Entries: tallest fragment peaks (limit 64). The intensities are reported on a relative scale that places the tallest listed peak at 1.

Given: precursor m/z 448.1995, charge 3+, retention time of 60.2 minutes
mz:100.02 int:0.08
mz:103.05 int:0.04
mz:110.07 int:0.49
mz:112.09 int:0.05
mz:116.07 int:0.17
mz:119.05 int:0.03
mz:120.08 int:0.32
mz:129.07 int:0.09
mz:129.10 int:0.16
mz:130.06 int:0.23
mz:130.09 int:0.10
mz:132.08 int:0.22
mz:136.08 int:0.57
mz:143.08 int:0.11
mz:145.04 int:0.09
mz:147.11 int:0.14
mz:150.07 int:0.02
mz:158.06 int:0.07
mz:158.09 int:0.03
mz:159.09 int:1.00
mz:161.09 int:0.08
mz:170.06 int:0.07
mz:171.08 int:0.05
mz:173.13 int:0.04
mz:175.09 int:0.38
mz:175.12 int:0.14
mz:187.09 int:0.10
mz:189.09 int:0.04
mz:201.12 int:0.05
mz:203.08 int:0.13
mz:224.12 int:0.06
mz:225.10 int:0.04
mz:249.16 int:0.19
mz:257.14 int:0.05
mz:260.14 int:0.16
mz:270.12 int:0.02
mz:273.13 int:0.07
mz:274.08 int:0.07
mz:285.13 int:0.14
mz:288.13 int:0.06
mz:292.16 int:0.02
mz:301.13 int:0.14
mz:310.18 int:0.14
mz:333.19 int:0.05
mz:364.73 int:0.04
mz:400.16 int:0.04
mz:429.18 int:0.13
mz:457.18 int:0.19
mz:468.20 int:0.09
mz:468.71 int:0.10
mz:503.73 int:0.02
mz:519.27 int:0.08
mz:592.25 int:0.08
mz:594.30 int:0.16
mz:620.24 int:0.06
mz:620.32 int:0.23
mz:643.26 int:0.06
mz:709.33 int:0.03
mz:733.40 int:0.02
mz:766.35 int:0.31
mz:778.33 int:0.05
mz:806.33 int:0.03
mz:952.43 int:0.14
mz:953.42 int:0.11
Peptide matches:
1. VCSTWGDFHYK (prob. 99%)
Monoisotopic mass: 1341.5812 Da; Mass error: -3.4 ppm; Matched intensity: 64%; Bond coverage: 8 of 10; Protein's organism: Homo sapiens
Fragment assignments:
ion	m/z
immonium H	110.07
immonium F	120.08
y1-H2O+	129.10
y1-NH3+	130.09
immonium Y	136.08
y1+	147.11
immonium W	159.09
internal-ST-CO	161.09
internal-ST-H2O	171.08
a2+	175.09
internal-ST	189.09
b2+	203.08
y3++	224.12
internal-FH-CO	257.14
internal-TW-CO	260.14
internal-TW-H2O	270.12
internal-HY-CO	273.13
internal-FH	285.13
internal-TW	288.13
y2-H2O+	292.16
internal-HY	301.13
y2+	310.18
internal-DFH	400.16
internal-GDFH	457.18
y7-NH3++	468.20
y4+	594.30
y5+	709.33
y6+	766.35
y7+	952.43

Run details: Organisms in this study: Mycobacterium tuberculosis and Homo sapiens. Sample details: extract: FASP tryptic digest. Enzyme: trypsin. Spectra were acquired by HCD fragmentation; the instrument was Q Exactive.